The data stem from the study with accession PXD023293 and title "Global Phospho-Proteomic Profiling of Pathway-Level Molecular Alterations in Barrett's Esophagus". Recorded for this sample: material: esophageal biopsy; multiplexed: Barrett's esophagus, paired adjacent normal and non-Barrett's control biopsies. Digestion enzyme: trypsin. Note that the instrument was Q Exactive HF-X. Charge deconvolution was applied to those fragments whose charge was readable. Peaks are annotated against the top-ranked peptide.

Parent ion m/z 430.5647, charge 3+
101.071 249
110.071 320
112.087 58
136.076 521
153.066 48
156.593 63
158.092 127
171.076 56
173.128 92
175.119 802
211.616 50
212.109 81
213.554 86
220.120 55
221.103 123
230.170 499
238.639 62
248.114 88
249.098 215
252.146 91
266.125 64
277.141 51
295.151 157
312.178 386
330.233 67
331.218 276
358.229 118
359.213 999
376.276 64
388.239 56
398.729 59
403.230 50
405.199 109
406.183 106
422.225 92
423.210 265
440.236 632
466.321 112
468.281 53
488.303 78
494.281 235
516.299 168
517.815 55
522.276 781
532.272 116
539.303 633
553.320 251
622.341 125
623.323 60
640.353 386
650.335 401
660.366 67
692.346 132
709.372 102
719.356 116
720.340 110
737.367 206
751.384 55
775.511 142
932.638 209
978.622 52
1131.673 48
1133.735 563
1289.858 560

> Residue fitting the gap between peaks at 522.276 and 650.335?
Spacing 128.059 -> glutamine (Q), residue mass 128.059.

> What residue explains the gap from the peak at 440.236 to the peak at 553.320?
The match is leucine or isoleucine (L/I): gap 113.084, residue mass 113.084.

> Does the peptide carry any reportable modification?
Yes. Modification list: a TMT 6/10/11-plex tag on the N-terminus.

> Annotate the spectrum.
101.071 = immonium Q | 110.071 = immonium H | 112.087 = immonium R-NH3 | 136.076 = immonium Y | 156.593 = y2++ | 158.092 = y1-NH3 | 175.119 = y1 | 212.109 = y3-NH3++ | 230.170 = whole tag | 266.125 = internal-QH | 295.151 = y2-NH3 | 312.178 = y2 | 331.218 = a1 | 359.213 = b1 | 422.225 = y3-H2O | 423.210 = y3-NH3 | 440.236 = y3 | 494.281 = a2 | 522.276 = b2 | 553.320 = y4 | 622.341 = a3 | 623.323 = y5-NH3 | 640.353 = y5 | 650.335 = b3 | 709.372 = a4 | 719.356 = b4-H2O | 720.340 = b4-NH3 | 737.367 = b4 | 751.384 = y6-NH3

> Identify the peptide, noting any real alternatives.
(tmt)-EYQSLQHR - high

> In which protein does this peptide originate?
REST corepressor 3 (RCOR3, Q9P2K3), residues 200 to 207.

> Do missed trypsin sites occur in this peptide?
Missed sites: 0.